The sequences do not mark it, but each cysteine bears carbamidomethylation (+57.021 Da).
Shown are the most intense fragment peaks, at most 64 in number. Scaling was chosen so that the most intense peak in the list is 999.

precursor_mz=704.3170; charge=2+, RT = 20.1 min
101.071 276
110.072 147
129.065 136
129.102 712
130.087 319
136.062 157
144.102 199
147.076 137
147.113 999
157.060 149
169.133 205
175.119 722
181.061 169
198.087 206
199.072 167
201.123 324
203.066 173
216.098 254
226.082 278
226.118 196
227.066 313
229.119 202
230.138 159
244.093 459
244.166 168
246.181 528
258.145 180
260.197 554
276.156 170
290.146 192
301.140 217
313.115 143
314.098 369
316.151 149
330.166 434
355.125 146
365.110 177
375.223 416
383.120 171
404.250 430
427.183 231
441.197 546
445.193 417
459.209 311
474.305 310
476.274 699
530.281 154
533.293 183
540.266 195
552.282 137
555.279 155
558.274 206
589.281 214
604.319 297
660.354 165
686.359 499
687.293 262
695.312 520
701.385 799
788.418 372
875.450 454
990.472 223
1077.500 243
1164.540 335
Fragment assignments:
y1: 147.113
y2: 246.181
y3: 375.223
y4: 476.274
y6: 701.385
y7: 788.418
y8: 875.450
y9: 990.472
y10: 1077.500
y11: 1164.540
b2: 244.093
y1-H2O: 129.102
y1-NH3: 130.087
b2-H2O: 226.082
b2-NH3: 227.066
b3-H2O: 313.115
b3-NH3: 314.098
a1: 101.071
a2: 216.098
prec-H2O²⁺: 695.312
internal-EV-CO: 201.123
internal-DS: 203.066
internal-PQ: 226.118
internal-EV: 229.119
internal-TEV: 330.166
internal-PQTEV: 555.279
ID: QDSSDSSPQTEVK (near certain)
Calculated mass: 1406.6161 Da
Explained intensity: 52%
Protein: Vacuolar protein sorting-associated protein 13 (vps-13a, Q94010)
Organism: Caenorhabditis elegans
Precursor neutral mass: 1406.619 Da
Residues the ladder does not order: Q1-D2, P8-Q9

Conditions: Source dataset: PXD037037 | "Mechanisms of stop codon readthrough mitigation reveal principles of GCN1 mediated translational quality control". Organisms in this study: Caenorhabditis elegans and Homo sapiens. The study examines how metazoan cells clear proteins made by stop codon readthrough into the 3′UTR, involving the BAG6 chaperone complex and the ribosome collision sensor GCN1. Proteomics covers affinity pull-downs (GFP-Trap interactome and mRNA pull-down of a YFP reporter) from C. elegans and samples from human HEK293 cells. Proteins were subjected to digestion with trypsin. The fragmentation method was HCD, and the measurements were made on Q Exactive HF.